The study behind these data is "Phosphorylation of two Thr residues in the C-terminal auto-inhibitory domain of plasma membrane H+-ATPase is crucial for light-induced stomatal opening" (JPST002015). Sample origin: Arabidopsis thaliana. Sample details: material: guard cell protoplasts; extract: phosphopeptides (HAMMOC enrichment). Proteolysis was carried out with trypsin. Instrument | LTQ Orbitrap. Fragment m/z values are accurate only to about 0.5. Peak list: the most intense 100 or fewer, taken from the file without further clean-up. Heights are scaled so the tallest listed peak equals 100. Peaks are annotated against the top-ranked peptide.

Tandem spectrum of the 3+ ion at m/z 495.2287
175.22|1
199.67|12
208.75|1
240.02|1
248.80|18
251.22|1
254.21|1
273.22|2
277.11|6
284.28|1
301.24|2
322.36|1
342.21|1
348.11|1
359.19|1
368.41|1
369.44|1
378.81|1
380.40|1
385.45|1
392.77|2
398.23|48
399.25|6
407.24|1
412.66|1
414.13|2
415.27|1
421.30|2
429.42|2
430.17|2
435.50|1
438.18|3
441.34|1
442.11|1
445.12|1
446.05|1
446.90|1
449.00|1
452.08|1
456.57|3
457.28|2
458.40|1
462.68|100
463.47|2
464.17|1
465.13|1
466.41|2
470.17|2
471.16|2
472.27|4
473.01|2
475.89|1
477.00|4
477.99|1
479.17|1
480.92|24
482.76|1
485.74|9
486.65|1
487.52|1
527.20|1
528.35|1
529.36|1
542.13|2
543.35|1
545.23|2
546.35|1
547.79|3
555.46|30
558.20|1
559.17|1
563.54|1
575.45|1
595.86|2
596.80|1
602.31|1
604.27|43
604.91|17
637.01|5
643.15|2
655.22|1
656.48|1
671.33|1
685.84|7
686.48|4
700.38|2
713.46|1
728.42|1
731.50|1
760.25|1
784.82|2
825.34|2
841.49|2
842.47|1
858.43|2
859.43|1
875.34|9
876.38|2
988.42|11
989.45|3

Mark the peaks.
248.80 (y4++), 700.38 (y6 +GF), 547.79 (y9++ +HQE), 604.27 (y10++ +L), 685.84 (y11++ +Y), 277.11 (b2 +IY), 392.77 (b6++), 421.30 (b7++ +G), 988.42 (b8 +F), 301.24 (y3-H3PO4), 398.23 (y4-H3PO4), 199.67 (y4-H3PO4++), 430.17 (y8-H3PO4++), 555.46 (y10-H3PO4++), 637.01 (y11-H3PO4++), 485.74 (b8-H2O++), 462.68 (precursor-H3PO4+++), 989.45 (b8 13C)

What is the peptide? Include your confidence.
IYLHQEGFPGS(ph)R
Conf.: confident

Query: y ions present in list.
y4, y6, y9, y10 and y11.

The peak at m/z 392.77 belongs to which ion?
The peak at m/z 392.77 is the ion b6++, which here means the first 6 residues (IYLHQE), charge 2+.

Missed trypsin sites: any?
Missed cleavages: none.